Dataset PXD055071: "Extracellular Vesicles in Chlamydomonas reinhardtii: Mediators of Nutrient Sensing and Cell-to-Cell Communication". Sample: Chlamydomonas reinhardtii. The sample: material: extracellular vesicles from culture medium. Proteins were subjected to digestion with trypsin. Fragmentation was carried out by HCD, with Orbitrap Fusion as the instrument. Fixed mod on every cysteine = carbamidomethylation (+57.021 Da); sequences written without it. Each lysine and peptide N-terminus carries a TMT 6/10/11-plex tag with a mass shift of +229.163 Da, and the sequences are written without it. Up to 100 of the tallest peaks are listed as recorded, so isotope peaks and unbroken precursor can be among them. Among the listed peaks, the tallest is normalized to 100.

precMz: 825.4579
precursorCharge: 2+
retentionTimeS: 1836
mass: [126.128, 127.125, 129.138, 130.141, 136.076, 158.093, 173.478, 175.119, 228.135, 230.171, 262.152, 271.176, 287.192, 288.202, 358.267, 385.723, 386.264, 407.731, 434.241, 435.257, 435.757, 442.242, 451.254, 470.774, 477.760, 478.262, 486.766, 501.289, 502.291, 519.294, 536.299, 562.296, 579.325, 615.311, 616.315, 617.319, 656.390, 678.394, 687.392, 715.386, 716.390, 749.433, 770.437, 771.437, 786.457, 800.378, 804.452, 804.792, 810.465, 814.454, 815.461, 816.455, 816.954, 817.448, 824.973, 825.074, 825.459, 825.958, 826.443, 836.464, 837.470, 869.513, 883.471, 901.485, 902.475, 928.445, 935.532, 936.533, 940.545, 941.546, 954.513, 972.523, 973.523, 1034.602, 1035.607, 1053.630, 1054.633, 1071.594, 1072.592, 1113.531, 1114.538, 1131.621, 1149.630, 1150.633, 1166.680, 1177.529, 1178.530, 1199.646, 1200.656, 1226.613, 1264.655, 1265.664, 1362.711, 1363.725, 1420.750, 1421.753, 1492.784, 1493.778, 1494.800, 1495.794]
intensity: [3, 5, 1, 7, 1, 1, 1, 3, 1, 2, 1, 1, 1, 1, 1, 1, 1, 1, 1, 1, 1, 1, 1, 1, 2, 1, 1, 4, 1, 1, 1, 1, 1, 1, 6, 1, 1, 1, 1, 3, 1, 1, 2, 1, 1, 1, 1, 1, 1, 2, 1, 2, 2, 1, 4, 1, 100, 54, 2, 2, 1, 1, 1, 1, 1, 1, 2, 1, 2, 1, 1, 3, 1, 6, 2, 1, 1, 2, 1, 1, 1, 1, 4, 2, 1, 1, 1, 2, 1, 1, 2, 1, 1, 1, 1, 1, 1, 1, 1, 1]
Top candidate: GVDDVVSAVQYLR 0.99
Modifications: only the fixed ones
Formula: C70[13C]4H121N18[15N]O23
Calculated mass: 1648.8987 Da
Precursor mass error: +1.5 ppm
Cleavages seen: 12 of 12
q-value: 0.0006
Precursor neutral mass: 1648.901 Da
Stretches of unproven order: none
Peak labels: 175.119 -> y1 | 288.202 -> y2 | 579.325 -> y4 | 678.394 -> y5 | 749.433 -> y6 | 836.464 -> y7 | 935.532 -> y8 | 1034.602 -> y9 | 1149.630 -> y10 | 1264.655 -> y11 | 1363.725 -> y12 | 287.192 -> b1 | 386.264 -> b2 | 501.289 -> b3 | 616.315 -> b4 | 715.386 -> b5 | 814.454 -> b6 | 901.485 -> b7 | 972.523 -> b8 | 1071.594 -> b9 | 1199.646 -> b10 | 1362.711 -> b11 | 158.093 -> y1-NH3 | 271.176 -> y2-NH3 | 434.241 -> y3-NH3 | 562.296 -> y4-NH3 | 1131.621 -> y10-H2O | 883.471 -> b7-H2O | 954.513 -> b8-H2O | 358.267 -> a2 | 687.392 -> a5 | 786.457 -> a6 | 816.455 -> precursor-H2O^2 | 825.459 -> precursor^2 | 228.135 -> int(VQ) | 136.076 -> imm(Y) | 230.171 -> tag ion | 126.128 -> reporter | 127.125 -> reporter | 129.138 -> reporter | 130.141 -> reporter | 502.291 -> b3 13C | 617.319 -> b4 13C | 716.390 -> b5 13C | 815.461 -> b6 13C | 816.954 -> precursor-H2O^2 13C | 825.958 -> precursor^2 13C | 837.470 -> y7 13C | 936.533 -> y8 13C | 973.523 -> b8 13C | 1035.607 -> y9 13C | 1072.592 -> b9 13C | 1150.633 -> y10 13C | 1200.656 -> b10 13C | 1265.664 -> y11 13C